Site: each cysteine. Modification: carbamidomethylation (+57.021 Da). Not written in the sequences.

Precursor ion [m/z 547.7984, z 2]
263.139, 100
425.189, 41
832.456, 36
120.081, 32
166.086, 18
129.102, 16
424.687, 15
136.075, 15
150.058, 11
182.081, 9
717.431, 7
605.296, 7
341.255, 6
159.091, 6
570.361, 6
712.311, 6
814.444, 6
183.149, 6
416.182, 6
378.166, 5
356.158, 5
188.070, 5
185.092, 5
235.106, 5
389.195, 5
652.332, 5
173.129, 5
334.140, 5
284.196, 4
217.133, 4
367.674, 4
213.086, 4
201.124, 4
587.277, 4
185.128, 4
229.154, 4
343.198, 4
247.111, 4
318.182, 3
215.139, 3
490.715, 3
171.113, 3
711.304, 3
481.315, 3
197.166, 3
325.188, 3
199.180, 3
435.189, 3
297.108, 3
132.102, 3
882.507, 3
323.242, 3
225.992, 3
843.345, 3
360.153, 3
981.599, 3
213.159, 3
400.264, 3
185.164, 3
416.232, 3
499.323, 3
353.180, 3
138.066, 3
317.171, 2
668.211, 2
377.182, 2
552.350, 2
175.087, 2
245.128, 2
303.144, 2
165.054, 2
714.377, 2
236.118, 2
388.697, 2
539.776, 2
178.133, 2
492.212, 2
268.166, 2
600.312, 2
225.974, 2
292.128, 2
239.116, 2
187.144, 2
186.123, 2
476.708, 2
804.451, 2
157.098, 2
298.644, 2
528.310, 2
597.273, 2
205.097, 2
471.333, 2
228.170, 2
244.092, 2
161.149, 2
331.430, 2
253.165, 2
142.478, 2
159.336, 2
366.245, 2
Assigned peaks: y1 +F at 166.086 | y2 +P at 263.139 | y3 +D at 378.166 | b2 +KV at 228.170 | b3 +L at 341.255 | b5 +GT at 499.323 | b6 +A at 570.361 | b7 +F at 717.431 | b8 +D at 832.456 | y2-H2O at 245.128 | y3-H2O at 360.153 | b3-H2O at 323.242 | b5-H2O at 481.315 | b6-H2O at 552.350 | b8-H2O at 814.444 | int(AFD) at 334.140 | int(LGTA) at 343.198 | int(GTAF) at 377.182 | int(TAFD) at 435.189 | F immonium at 120.081
Proposed peptide: KVLGTAFDPF (confident)
Modified residues: none
Error: +1.3 ppm
Intensity explained: 42%
Bonds covered: 7 of 9
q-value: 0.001
Taxon: Homo sapiens
Observed mass: 1093.582 Da
Order not shown by the fragments: K1-V2, G4-T5

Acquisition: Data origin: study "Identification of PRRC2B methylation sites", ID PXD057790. Sample: Homo sapiens. The sample: strain: HEK 293T; extract: chymotrypsin digest. Cleaved with chymotrypsin. Peptides were fragmented with HCD and the spectra were recorded on Q Exactive.